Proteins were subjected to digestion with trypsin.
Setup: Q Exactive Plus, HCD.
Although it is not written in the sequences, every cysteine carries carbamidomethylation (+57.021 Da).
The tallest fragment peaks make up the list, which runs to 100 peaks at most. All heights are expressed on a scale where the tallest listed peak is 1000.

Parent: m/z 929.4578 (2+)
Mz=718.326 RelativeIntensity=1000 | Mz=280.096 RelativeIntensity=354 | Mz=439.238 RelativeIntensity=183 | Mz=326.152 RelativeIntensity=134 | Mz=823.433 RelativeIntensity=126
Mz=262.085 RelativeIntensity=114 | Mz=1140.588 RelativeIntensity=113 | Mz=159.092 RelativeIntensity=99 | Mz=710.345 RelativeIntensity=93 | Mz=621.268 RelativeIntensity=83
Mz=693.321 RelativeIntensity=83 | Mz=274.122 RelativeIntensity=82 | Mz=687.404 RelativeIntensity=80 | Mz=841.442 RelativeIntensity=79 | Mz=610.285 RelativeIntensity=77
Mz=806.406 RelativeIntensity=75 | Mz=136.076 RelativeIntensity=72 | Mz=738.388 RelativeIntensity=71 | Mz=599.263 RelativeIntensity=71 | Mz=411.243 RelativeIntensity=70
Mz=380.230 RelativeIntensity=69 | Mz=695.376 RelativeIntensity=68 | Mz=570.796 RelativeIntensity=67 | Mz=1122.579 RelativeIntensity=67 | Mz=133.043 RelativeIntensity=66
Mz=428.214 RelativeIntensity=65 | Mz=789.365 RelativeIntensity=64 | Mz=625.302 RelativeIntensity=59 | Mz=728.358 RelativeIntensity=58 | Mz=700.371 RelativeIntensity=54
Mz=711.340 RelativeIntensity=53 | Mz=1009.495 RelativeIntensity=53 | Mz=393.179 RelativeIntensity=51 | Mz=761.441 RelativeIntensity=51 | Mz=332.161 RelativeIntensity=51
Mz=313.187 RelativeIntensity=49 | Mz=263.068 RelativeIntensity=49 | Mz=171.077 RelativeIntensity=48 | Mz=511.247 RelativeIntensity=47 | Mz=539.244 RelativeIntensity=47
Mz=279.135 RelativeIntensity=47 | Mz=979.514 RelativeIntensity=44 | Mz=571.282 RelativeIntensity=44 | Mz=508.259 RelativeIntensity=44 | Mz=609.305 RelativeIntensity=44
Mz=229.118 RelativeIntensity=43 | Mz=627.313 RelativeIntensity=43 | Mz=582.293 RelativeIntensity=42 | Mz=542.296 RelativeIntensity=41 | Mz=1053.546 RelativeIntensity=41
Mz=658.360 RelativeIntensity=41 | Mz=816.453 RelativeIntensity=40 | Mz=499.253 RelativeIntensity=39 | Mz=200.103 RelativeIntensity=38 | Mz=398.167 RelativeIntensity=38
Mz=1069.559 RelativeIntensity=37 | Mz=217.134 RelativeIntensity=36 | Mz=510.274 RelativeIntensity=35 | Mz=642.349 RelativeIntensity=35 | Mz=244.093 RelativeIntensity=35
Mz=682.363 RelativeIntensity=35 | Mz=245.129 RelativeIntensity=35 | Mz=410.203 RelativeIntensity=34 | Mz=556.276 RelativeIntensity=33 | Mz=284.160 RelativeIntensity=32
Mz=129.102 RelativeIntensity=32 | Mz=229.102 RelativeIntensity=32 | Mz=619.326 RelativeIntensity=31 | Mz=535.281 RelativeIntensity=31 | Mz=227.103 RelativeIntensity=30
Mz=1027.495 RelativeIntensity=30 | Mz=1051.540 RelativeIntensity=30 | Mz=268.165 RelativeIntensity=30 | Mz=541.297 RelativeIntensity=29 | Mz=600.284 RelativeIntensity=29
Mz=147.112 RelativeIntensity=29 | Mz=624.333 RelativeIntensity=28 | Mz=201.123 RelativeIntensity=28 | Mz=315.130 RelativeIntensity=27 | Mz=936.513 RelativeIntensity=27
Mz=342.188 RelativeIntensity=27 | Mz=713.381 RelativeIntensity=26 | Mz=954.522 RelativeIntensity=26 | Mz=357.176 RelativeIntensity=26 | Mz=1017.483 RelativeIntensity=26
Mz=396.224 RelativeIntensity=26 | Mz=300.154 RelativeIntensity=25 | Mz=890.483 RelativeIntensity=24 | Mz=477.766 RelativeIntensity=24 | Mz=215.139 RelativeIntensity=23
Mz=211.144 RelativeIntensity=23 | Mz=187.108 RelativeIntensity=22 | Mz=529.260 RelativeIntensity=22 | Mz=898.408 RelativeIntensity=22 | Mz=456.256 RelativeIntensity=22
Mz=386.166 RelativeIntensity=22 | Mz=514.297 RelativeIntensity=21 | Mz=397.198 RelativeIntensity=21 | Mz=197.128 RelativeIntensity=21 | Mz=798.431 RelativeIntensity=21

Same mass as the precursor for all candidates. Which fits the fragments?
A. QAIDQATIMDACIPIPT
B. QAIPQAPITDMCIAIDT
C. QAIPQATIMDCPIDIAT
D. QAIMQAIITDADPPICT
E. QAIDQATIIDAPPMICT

E, peptide QAIDQATIIDAPPMICT.

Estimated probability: 99%
Ions assigned: 280.096 is y(2), 393.179 is y(3), 621.268 is y(5), 718.326 is y(6), 789.365 is y(7), 1017.483 is y(9), 200.103 is b(2), 313.187 is b(3), 428.214 is b(4), 556.276 is b(5), 627.313 is b(6), 728.358 is b(7), 841.442 is b(8), 954.522 is b(9), 1069.559 is b(10), 1140.588 is b(11), 262.085 is y(2)-H2O, 410.203 is b(4)-H2O, 539.244 is b(5)-NH3, 609.305 is b(6)-H2O, 610.285 is b(6)-NH3, 710.345 is b(7)-H2O, 711.340 is b(7)-NH3, 823.433 is b(8)-H2O, 936.513 is b(9)-H2O, 1051.540 is b(10)-H2O, 1122.579 is b(11)-H2O, 197.128 is int. TI-H2O, 201.123 is int. ID-CO, 215.139 is int. TI, 229.102 is int. PM, 229.118 is int. ID, 244.093 is int. DQ, 274.122 is int. IC, 300.154 is int. AID, 315.130 is int. DQA, 326.152 is int. PPM, 342.188 is int. PMI, 357.176 is int. IDQ, 439.238 is int. PPMI, 133.043 is C(cam) immonium